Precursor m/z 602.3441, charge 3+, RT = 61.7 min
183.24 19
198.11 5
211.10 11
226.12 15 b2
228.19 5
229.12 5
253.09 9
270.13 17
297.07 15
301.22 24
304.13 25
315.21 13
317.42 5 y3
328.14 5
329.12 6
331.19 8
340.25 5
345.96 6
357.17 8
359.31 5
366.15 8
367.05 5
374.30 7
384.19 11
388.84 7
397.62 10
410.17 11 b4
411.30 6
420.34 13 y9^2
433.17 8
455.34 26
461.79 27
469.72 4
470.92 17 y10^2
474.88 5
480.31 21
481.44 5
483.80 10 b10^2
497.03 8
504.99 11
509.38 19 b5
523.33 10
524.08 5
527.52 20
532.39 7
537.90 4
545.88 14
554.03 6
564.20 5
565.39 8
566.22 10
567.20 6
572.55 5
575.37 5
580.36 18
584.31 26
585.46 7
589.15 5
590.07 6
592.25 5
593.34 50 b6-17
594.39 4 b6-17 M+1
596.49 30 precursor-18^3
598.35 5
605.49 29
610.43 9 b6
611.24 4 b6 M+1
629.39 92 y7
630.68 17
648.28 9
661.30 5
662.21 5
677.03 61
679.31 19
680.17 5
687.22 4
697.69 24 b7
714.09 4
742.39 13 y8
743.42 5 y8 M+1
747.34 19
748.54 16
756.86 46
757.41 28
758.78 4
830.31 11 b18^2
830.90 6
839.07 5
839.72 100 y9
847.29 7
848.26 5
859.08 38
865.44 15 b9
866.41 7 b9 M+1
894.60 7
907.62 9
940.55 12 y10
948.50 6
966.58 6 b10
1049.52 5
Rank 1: PQALVTSPATPLPAGSGIK (0.99)
PTMs: none | Molecular formula: C81H137N21O25 | Theoretical neutral mass: 1804.0094 Da | Error: +0.6 ppm | Explained intensity: 35% | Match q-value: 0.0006 | Protein match: Craniofacial development protein 1 (Cfdp1, O88271) | Location: 197-215 | Measured neutral mass: 1804.010 Da

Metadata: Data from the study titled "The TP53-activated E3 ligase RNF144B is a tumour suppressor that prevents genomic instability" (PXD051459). Sample species: Mus musculus. The sample: material: oncogene-expressing (E1A, HRas G12V) mouse embryonic fibroblasts; genotype: control shRNA (Renilla); medium: DMEM with 10% FBS. Cleavage enzyme: trypsin. Note that the data were acquired on Orbitrap Eclipse with HCD fragmentation. Fragment m/z values are accurate only to about 0.5.